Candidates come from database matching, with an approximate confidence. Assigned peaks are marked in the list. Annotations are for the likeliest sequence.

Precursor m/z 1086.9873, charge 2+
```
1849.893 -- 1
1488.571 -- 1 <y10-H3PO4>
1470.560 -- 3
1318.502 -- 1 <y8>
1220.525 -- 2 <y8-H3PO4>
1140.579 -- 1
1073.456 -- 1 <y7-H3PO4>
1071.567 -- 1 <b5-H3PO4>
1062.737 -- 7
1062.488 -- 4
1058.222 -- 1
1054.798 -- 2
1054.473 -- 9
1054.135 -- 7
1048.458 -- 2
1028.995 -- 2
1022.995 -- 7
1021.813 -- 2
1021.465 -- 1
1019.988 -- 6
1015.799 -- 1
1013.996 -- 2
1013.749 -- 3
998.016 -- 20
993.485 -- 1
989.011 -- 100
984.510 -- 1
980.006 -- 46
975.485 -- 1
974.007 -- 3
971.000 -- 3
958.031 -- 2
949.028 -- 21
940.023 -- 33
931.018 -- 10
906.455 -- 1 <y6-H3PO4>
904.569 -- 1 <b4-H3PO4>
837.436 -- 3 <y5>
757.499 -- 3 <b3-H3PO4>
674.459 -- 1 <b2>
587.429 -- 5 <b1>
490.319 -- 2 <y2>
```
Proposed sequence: (+229.16)-K(+229.16)ST(+79.97)FS(+79.97)S(+79.97)SMENK(+229.16), probability 0.80
Measured neutral mass: 2171.960 Da

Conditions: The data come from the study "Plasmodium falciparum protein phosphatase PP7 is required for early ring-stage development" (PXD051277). Source organism: Plasmodium falciparum 3D7. Sample details: strain: 3D7 DiCre PP7-HA:loxP; material: schizonts (saponin-lysed parasite pellet); medium: RPMI 1640 with Albumax II in human erythrocytes; extract: SMOAC phosphopeptide enrichment, basic reversed-phase fractionation; tmt channels: vehicle (DMSO) vs rapamycin-induced PP7 disruption, 5 each; fraction: fraction 4. Peptides were generated by digestion with trypsin. Fragmentation was carried out by CID, with Orbitrap Eclipse as the instrument.